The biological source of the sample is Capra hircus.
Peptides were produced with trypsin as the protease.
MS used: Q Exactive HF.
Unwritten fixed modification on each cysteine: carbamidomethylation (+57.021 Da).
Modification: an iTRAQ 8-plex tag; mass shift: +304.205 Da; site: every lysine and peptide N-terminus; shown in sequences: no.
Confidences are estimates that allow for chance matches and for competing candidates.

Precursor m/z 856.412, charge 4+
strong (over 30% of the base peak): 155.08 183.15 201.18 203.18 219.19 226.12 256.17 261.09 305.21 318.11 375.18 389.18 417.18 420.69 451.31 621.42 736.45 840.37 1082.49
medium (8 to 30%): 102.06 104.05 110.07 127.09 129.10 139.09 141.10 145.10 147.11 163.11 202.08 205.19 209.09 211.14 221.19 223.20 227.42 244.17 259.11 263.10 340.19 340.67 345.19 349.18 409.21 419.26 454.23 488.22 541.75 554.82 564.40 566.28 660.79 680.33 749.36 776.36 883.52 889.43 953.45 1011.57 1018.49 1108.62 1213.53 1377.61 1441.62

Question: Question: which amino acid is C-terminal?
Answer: Lysine, written K.

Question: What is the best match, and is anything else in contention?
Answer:
1) NM(+15.99)NCIEMGGNPLENSGFEPGAFDGLK (very strong, 99%)

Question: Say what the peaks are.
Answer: 451.31 -> y1, 621.42 -> y3, 318.11 -> internal-EMG, 1082.49 -> b6, 226.12 -> internal-PGA, 736.45 -> y4, 840.37 -> b4, 554.82 -> y8^2, 419.26 -> b1, 1108.62 -> y8, 488.22 -> internal-PGAFD, 102.06 -> imm E, 340.19 -> internal-PLE, 1441.62 -> b10, 1018.49 -> b6-CH4SO, 953.45 -> b5, 883.52 -> y5, 104.05 -> imm M, 680.33 -> b3, 564.40 -> y2, 454.23 -> internal-NPLE, 566.28 -> b2, 1213.53 -> b7, 1011.57 -> y7, 776.36 -> b4-CH4SO

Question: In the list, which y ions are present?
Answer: y1, y2, y3, y4, y5, y7 and y8.

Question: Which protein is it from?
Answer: Biglycan (BGN, A0A452DTM3), residues 189 to 214.

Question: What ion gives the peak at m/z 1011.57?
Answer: The signal at m/z 1011.57 is annotated y7: the last 7 residues (GAFDGLK), charge 1+.

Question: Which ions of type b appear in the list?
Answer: b1, b2, b3, b4, b5, b6, b7 and b10.